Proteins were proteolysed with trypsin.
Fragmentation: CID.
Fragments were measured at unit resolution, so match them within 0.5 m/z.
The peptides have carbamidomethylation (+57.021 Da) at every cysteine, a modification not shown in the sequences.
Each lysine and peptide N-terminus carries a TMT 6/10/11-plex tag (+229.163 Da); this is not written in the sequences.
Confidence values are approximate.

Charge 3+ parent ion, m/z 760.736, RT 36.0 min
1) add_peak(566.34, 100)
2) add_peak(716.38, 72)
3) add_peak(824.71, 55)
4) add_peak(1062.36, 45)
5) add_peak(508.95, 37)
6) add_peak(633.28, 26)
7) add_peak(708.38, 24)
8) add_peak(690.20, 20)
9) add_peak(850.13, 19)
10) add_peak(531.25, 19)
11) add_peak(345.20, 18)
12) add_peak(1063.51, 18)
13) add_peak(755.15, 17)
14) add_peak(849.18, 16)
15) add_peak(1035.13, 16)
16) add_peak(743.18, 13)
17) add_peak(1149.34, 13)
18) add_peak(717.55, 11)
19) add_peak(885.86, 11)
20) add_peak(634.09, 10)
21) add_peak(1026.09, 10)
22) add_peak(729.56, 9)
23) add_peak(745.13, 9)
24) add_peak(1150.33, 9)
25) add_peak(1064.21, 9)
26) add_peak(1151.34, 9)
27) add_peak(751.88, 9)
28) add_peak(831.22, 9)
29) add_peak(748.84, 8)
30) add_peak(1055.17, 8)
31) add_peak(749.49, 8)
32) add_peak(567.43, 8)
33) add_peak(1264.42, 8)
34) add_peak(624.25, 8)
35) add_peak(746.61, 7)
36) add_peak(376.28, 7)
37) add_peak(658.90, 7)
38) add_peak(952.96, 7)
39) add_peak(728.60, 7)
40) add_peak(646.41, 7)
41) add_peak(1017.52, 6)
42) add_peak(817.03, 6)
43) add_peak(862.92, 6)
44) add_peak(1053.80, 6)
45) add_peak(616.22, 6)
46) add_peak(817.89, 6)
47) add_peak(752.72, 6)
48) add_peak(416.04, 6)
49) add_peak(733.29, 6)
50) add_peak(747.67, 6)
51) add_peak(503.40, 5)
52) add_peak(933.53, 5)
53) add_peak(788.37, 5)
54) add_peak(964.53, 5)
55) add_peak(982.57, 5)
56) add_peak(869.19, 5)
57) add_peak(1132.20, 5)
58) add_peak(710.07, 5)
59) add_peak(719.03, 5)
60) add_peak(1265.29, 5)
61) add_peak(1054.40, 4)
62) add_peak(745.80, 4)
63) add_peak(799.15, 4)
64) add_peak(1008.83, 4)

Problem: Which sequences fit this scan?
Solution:
1. SVAGKDDNADTDQEK: 0.99

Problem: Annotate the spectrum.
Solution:
ion	m/z
y1	376.28
y3	633.28
y5	849.18
y7	1035.13
y8	1149.34
y9	1264.42
y10++	690.20
y14++	982.57
b2	416.04
b6++	508.95
b7++	566.34
b9++	658.90
b10++	716.38
b12++	824.71
b14++	952.96
y5-H2O	831.22
y3 13C	634.09
y8 13C	1150.33
y9 13C	1265.29